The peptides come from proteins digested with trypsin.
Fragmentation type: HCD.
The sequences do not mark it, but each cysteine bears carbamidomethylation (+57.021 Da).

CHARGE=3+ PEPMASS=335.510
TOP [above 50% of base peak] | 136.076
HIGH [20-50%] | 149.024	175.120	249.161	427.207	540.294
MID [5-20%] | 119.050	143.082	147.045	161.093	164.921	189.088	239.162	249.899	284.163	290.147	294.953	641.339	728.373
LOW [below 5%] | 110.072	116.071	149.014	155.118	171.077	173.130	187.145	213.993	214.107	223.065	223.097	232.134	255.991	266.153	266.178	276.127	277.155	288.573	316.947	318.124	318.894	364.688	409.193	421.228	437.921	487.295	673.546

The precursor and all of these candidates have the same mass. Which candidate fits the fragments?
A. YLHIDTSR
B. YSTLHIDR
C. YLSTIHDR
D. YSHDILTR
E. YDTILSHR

C - YLSTIHDR. Matched b and y fragment ions: 5 for A, 4 for B, 10 for C, 2 for D and 2 for E.

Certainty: confident
What each peak is: 175.12 is y(1), 290.15 is y(2), 427.21 is y(3), 214.11 is y(3)²⁺, 540.29 is y(4), 641.34 is y(5), 728.37 is y(6), 364.69 is y(6)²⁺, 421.23 is y(7)²⁺, 277.16 is b(2), 409.19 is y(3)-H2O, 249.16 is a(2), 161.09 is internal ST-CO, 171.08 is internal ST-H2O, 189.09 is internal ST, 110.07 is Imm-H, 136.08 is Imm-Y